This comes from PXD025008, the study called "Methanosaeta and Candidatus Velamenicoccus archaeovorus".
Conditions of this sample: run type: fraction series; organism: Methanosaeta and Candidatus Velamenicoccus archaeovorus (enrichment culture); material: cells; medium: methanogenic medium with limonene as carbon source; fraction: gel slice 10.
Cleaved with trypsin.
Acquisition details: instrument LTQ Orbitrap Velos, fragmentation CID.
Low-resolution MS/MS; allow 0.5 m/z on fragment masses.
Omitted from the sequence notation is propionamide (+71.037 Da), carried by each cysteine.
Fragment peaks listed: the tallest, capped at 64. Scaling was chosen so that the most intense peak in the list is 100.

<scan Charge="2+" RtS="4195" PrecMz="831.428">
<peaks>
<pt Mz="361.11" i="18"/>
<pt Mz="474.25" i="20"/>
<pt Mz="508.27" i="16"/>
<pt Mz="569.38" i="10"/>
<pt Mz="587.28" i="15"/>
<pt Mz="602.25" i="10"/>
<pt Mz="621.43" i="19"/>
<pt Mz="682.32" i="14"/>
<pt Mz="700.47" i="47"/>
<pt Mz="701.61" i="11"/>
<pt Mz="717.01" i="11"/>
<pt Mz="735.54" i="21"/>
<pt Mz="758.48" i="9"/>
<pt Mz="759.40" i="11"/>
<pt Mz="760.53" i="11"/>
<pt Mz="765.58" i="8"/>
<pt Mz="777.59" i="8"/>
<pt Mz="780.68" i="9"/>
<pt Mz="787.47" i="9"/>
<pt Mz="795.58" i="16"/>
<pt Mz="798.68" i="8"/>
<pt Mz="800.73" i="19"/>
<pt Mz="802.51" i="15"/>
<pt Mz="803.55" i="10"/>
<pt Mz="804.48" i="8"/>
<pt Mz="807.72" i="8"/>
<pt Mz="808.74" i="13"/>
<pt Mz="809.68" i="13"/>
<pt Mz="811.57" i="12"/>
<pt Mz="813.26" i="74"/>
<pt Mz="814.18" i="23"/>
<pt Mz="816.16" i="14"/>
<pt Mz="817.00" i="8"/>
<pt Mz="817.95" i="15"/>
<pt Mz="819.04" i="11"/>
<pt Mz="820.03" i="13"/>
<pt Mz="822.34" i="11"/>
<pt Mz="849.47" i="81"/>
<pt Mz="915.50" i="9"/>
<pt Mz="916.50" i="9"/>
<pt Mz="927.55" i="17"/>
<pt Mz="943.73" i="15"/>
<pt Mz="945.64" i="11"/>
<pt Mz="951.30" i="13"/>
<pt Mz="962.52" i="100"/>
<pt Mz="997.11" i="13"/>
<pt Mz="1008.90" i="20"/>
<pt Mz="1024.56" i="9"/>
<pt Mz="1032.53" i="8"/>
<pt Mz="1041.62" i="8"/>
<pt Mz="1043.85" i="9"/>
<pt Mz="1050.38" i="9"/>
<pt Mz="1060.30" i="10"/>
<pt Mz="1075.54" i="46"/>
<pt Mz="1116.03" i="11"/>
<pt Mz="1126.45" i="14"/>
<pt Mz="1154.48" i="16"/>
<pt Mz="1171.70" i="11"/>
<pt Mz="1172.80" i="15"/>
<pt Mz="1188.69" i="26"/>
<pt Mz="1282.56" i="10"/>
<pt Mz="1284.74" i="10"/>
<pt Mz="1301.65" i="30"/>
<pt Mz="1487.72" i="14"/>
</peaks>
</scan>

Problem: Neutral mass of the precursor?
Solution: The m/z less the proton mass (1.00728), all multiplied by 2, is 1660.841 Da.

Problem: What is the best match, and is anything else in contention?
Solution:
1. AASDELIINNFLGER (prob. 99%)

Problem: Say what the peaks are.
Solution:
m/z 962.52: y8
m/z 849.47: y7
m/z 813.26: b8
m/z 700.47: b7
m/z 1075.54: y9
m/z 1301.65: b12
m/z 1188.69: y10 or b11
m/z 814.18: b8 iso1
m/z 735.54: y6
m/z 474.25: y4 or b5
m/z 621.43: y5
m/z 361.11: y3
m/z 927.55: b9
m/z 587.28: b6
m/z 1487.72: b14
m/z 682.32: b7-H2O
m/z 717.01: y12++
m/z 760.53: y13++
m/z 822.34: p-H2O++
m/z 1171.70: y10-NH3 or b11-NH3
m/z 701.61: b7 iso1
m/z 569.38: b6-H2O
m/z 1284.74: b12-NH3
m/z 1024.56: b10-NH3
m/z 1041.62: b10

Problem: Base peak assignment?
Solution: The annotation at m/z 962.52 is y8, which stands for the last 8 residues (INNFLGER), charge 1+.

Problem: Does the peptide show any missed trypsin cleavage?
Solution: Count: 0.